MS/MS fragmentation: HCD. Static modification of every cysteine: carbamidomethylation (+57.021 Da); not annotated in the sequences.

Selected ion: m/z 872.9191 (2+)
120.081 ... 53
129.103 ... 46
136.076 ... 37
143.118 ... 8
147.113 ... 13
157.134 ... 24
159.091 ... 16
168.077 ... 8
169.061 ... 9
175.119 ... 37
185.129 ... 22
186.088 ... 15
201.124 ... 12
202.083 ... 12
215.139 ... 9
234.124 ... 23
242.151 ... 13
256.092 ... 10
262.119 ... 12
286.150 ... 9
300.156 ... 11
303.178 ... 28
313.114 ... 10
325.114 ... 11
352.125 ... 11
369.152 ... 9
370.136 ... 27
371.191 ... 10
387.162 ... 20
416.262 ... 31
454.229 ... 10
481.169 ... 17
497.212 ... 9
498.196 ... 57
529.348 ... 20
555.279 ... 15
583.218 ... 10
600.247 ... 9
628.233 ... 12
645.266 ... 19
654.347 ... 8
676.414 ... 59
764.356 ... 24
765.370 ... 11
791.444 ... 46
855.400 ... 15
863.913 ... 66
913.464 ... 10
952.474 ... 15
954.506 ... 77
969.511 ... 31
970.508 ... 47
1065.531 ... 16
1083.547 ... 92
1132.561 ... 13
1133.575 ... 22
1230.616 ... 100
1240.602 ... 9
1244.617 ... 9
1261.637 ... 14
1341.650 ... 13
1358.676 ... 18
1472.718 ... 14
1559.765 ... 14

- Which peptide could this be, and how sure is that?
  QGSNQFEYDFLLQR - 0.99

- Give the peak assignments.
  {"120.08": "imm(F)", "136.08": "imm(Y)", "168.08": "b(2)-H2O", "169.06": "b(2)-NH3", "175.12": "y(1)", "186.09": "b(2)", "202.08": "internal-SN", "242.15": "internal-LQ", "256.09": "b(3)-NH3", "286.15": "y(2)-NH3", "303.18": "y(2)", "369.15": "b(4)-H2O", "370.14": "b(4)-NH3", "387.16": "b(4)", "416.26": "y(3)", "497.21": "b(5)-H2O", "498.20": "b(5)-NH3", "529.35": "y(4)", "645.27": "b(6)-NH3", "676.41": "y(5)", "791.44": "y(6)", "863.91": "precursor-H2O++", "954.51": "y(7)", "1065.53": "y(8)-H2O", "1083.55": "y(8)", "1230.62": "y(9)", "1341.65": "y(10)-NH3", "1358.68": "y(10)", "1472.72": "y(11)"}

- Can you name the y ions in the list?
  y1, y2, y3, y4, y5, y6, y7, y8, y9, y10 and y11.

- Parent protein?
  Macrophage metalloelastase (MMP12, P39900), residues 444 to 457.